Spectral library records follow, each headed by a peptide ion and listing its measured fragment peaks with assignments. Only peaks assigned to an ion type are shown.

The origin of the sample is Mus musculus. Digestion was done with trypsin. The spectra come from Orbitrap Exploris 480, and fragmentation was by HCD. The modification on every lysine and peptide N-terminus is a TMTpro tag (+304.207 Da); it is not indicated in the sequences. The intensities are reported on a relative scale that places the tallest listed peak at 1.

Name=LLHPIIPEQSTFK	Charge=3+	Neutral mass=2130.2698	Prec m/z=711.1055
  peak_mz    height       ion
=============================
  120.082      0.07    imm. F
  183.151      0.51 internal-PI-CO
  198.089      0.02 internal-QS-H2O
  199.110      0.12 internal-PE-CO
  211.146      0.24 internal-PI
  216.100      0.02 internal-QS
  227.105      0.14 internal-PE
  235.121      0.05 internal-HP
  240.100      0.02 internal-EQ-H2O
  258.111      0.02 internal-EQ
  305.217      0.10 intact tag
  324.231      0.02 internal-PII
  334.727      0.62      b3++
  348.207      0.02 internal-LHP
  355.164      0.14 internal-PEQ
  383.254      0.14      b4++
  390.307      0.09        a1
  418.302      0.37        b1
  439.797      0.18      b5++
  442.197      0.02 internal-PEQS
  451.324      0.33        y1
  496.340      0.05      b6++
  503.393      0.05        a2
  531.387      1.00        b2
  570.820      0.04      y7++
  598.394      0.28        y2
  640.452      0.24        a3
  668.447      0.87        b3
  699.442      0.17        y3
  765.502      0.02        b4
  786.475      0.19        y4
  850.591      0.07        a5
  878.585      0.10        b5
  897.510      0.07    y5-NH3
  914.534      0.06        y5
  963.677      0.03        a6
  964.678      0.04 a6 isotope
  991.672      0.06        b6
 1043.578      0.03        y6
 1044.584      0.03 y6 isotope
 1122.621      0.02    y7-H2O
 1123.622      0.02 y7-H2O isotope
 1140.633      0.28        y7
END
Estimated confidence: 0.99

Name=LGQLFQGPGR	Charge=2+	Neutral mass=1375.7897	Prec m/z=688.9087
  peak_mz    height       ion
=============================
  120.082      0.48    imm. F
  158.094      0.20    y1-NH3
  175.120      0.54        y1
  215.116      0.13    y2-NH3
  299.174      0.26 internal-GQL
  305.216      0.33 intact tag
  312.169      0.56    y3-NH3
  329.196      0.47        y3
  369.191      0.51    y4-NH3
  386.218      0.71        y4
  390.307      0.35        a1
  418.302      0.54        b1
  446.243      0.11 internal-GQLF
  475.326      0.13        b2
  497.251      0.20    y5-NH3
  514.277      0.26        y5
  575.388      0.15        a3
  603.384      0.91        b3
  644.321      0.17    y6-NH3
  661.346      0.36        y6
  716.469      0.91        b4
  774.432      0.31        y7
  835.544      0.28        a5
  863.536      0.38        b5
  902.493      0.16        y8
  942.488      0.10    y9-NH3
  959.513      1.00        y9
  991.599      0.23        b6
 1048.626      0.13        b7
END
Estimated confidence: 0.99

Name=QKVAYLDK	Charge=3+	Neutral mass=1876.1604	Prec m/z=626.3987
  peak_mz    height       ion
=============================
  136.077      0.14    imm. Y
  305.216      0.50 intact tag
  433.277      0.21        b1
  433.295      0.10      b2++
  451.324      1.00        y1
  482.829      0.14      b3++
  518.348      0.18      b4++
  566.352      0.18        y2
  679.437      0.19        y3
  842.502      0.19        y4
  913.539      0.21        y5
END
Estimated confidence: 0.99

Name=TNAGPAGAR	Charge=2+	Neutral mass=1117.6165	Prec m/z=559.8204
  peak_mz    height       ion
=============================
  158.094      0.26    y1-NH3
  175.120      1.00        y1
  226.121      0.13 internal-AGP
  229.132      0.09    y2-NH3
  246.158      0.13        y2
  286.154      0.22    y3-NH3
  297.158      0.13 internal-AGPA
  303.181      0.11        y3
  305.217      0.12 intact tag
  406.265      0.15        b1
  454.245      0.32    y5-NH3
  471.272      0.19        y5
  511.267      0.33    y6-NH3
  520.310      0.24        b2
  528.294      0.28        y6
  550.815      0.13 parent-H2O++
  551.307      0.06 parent-NH3++
  563.352      0.09        a3
  582.304      0.13    y7-NH3
  591.348      0.22        b3
  599.331      0.20        y7
  648.370      1.00        b4
  696.348      0.15    y8-NH3
  713.375      0.26        y8
  788.466      0.10        a6
  816.461      0.19        b6
  873.483      0.16        b7
END
Estimated confidence: 0.99

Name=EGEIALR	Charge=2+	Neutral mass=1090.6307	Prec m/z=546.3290
  peak_mz    height       ion
=============================
  157.110      0.07    y1-H2O
  158.094      0.25    y1-NH3
  175.120      1.00        y1
  271.179      0.18    y2-NH3
  288.205      0.07        y2
  305.217      0.14 intact tag
  314.174      0.08 internal-EIA
  342.217      0.13    y3-NH3
  359.243      0.09        y3
  434.261      0.08        b1
  455.301      0.05    y4-NH3
  472.328      0.27        y4
  491.284      0.10        b2
  620.327      0.39        b3
  733.412      0.16        b4
  804.449      0.20        b5
END
Estimated confidence: 0.99